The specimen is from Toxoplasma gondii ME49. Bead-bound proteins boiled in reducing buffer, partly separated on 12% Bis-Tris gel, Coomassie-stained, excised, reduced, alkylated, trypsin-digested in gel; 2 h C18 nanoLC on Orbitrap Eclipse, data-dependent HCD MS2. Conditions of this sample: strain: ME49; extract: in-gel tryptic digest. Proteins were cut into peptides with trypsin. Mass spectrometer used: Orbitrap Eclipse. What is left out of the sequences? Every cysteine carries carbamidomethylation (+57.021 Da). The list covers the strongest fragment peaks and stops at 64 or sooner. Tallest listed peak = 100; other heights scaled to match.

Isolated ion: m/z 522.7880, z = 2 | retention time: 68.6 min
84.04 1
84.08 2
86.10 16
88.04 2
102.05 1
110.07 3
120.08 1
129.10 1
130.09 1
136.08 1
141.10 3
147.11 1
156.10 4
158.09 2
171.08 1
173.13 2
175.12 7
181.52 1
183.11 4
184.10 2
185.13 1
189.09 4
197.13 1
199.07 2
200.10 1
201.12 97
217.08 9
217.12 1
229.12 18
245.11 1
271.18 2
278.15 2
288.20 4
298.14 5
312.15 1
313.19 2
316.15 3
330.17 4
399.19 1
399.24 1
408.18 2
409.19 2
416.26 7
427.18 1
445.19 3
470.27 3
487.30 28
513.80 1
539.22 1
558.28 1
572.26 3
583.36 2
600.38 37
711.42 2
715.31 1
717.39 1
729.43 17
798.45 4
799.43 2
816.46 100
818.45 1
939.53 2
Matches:
- DISELAQLR (high)
PTMs: none; Molecular formula: C44H77N13O16; Intensity explained: 89%; Backbone bonds with an ion: 7 of 8; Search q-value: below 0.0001; Protein's organism: Toxoplasma gondii; Measured neutral mass: 1043.561 Da
Annotation: 175.12: y1, 288.20: y2, 416.26: y3, 487.30: y4, 600.38: y5, 729.43: y6, 816.46: y7, 229.12: b2, 316.15: b3, 445.19: b4, 558.28: b5, 158.09: y1-NH3, 271.18: y2-NH3, 399.24: y3-NH3, 470.27: y4-NH3, 583.36: y5-NH3, 711.42: y6-H2O, 798.45: y7-H2O, 799.43: y7-NH3, 298.14: b3-H2O, 88.04: a1, 201.12: a2, 185.13: int. LA, 189.09: int. SE-CO, 199.07: int. SE-H2O, 200.10: int. AQ, 217.08: int. SE, 312.15: int. ISE-H2O, 313.19: int. LAQ, 330.17: int. ISE, 84.04: Imm-E-H2O, 86.10: Imm-L/I, 102.05: Imm-E